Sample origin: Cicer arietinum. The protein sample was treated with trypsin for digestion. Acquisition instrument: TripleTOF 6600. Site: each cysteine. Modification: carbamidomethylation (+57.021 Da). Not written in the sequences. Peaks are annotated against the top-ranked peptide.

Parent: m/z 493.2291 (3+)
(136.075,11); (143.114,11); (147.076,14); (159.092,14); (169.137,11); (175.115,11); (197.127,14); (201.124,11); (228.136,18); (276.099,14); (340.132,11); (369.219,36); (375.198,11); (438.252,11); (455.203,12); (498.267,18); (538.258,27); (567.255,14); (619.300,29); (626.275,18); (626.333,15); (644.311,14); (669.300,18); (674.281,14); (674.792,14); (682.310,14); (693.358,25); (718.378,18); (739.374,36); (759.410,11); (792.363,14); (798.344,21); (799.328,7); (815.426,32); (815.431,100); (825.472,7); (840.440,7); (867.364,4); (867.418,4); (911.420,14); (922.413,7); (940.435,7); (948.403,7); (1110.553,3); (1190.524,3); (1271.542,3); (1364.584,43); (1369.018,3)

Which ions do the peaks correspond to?
1364.58 [y11]; 538.26 [y4]; 798.34 [y6]; 669.30 [y5]; 228.14 [b2]; 567.26 [b5]; 674.28 [y11-NH3 2+]; 792.36 [b7-NH3]; 911.42 [y7]; 136.08 [immonium Y]; 375.20 [y3]; 922.41 [b8-H2O]; 940.44 [b8]

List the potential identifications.
1) INSDHIEMYAER | firm, 99%